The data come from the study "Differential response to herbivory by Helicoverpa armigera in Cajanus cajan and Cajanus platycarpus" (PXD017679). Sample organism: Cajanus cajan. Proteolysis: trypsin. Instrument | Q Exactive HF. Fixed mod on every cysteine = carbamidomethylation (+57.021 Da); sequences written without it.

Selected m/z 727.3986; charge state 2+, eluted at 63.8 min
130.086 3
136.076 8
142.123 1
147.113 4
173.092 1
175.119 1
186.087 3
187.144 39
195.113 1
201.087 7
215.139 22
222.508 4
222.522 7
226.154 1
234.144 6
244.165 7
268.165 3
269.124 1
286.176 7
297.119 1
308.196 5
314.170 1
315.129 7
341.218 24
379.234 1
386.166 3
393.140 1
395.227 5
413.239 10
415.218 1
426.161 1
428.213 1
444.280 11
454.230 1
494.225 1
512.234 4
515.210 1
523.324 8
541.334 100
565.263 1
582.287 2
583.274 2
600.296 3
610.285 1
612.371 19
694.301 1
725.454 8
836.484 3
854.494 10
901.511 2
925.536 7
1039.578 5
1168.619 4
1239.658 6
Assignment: TLAENAELAPPLSK
Match probability: 0.99
Modifications: none | Formula: C64H108N16O22 | Share of listed intensity explained: 80% | Backbone bonds with an ion: 11 of 13 | From protein: dihydroxy-acid dehydratase (KK1_005445, A0A151U0J0) | Position in protein: 316-329 | Observed mass: 1452.783 Da | Order not fixed by the main ion series: T1-L2, P11-L12
Fragment ions:
ion	m/z
y1	147.113
y2	234.144
y4	444.280
y5	541.334
y6	612.371
y7	725.454
y8	854.494
y9	925.536
y10	1039.578
y11	1168.619
y12	1239.658
b2	215.139
b3	286.176
b4	415.218
b6	600.296
y1-NH3	130.086
y5-H2O	523.324
y8-H2O	836.484
b3-H2O	268.165
b5-NH3	512.234
b6-H2O	582.287
b6-NH3	583.274
a2	187.144
internal-AE-CO	173.092
internal-NA	186.087
internal-PP	195.113
internal-AE	201.087
internal-AEN-H2O	297.119
internal-PPL	308.196
internal-LAE	314.170
internal-AEN	315.129
internal-LAPP	379.234
internal-AENA	386.166
internal-PPLS	395.227
internal-LAEN	428.213